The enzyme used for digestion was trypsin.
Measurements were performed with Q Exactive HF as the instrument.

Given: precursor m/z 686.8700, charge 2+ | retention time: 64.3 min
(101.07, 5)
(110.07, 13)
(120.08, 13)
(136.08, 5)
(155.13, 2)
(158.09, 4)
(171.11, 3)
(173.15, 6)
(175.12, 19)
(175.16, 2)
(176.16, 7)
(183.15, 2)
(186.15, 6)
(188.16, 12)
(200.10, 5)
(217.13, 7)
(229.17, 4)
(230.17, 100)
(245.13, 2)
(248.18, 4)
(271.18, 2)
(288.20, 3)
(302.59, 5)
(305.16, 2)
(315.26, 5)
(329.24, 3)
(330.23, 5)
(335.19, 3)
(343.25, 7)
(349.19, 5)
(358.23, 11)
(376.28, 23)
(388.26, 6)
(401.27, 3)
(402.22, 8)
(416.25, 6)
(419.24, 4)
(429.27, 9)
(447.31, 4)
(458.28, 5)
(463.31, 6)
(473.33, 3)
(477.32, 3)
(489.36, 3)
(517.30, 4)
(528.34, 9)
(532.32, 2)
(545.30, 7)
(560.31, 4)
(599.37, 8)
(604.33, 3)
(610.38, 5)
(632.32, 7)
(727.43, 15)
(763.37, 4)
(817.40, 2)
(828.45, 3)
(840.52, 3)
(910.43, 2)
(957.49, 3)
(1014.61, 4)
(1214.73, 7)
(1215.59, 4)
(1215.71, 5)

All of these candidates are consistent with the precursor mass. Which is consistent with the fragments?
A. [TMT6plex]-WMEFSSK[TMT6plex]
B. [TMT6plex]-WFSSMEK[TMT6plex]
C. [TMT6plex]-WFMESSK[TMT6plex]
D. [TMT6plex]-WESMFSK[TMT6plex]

D fits best. A count of matched b and y ions gives 5 for A, 3 for B, 5 for C and 10 for D.

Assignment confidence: 99%
Labelled peaks:
mz,ion
376.28,y(1)
463.31,y(2)
610.38,y(3)
828.45,y(5)
957.49,y(6)
416.25,b(1)
545.30,b(2)
632.32,b(3)
763.37,b(4)
910.43,b(5)
388.26,a(1)
517.30,a(2)
604.33,a(3)
120.08,immonium F
230.17,tag ion